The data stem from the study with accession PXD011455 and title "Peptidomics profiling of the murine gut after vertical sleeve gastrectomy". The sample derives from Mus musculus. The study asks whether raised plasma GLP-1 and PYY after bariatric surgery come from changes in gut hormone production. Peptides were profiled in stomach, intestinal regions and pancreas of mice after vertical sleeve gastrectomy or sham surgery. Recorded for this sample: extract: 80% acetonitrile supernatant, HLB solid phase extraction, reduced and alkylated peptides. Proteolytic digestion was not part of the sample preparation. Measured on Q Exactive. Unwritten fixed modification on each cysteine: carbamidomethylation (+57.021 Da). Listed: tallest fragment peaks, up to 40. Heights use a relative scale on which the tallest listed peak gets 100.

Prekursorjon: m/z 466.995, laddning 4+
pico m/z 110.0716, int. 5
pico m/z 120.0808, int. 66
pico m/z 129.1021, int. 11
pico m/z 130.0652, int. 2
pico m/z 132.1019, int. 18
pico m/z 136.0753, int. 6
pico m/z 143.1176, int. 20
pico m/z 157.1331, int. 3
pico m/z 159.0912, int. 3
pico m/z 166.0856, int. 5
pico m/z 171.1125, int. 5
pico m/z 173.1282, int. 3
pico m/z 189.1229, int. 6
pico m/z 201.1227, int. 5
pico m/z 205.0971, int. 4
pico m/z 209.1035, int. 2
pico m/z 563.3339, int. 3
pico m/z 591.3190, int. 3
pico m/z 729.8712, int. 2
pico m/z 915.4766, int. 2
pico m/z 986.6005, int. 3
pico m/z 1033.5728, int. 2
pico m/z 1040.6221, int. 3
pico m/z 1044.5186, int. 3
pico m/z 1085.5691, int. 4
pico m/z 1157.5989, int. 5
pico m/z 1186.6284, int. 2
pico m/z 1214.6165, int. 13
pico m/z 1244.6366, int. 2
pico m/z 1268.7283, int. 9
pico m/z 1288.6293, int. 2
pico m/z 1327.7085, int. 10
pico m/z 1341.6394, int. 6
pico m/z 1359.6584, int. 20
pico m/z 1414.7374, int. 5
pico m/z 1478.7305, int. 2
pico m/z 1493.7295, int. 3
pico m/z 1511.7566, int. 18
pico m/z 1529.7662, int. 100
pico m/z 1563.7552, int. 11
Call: AVASRKTFSHELSDFGL
Match probability: 99%
Competing matches: none in contention
Molecular formula: C83H129N23O26
Calculated mass: 1863.9479 Da
Explained intensity: 70%
Source protein: Protein disulfide-isomerase A3 (Pdia3, P27773)
Protein positions: 300-316
Taxon: Mus musculus
Neutral mass: 1863.951 Da
Residues the ladder does not order: A1-V2, A3-E11
Fragment matches: 110.0716 Imm-H; 120.0808 Imm-F; 132.1019 y1; 143.1176 a2; 171.1125 b2; 173.1282 internal LS-CO; 189.1229 y2; 201.1227 internal LS; 205.0971 internal FG; 1186.6284 a11; 1214.6165 b11; 1327.7085 b12; 1414.7374 b13; 1511.7566 b14-H2O; 1529.7662 b14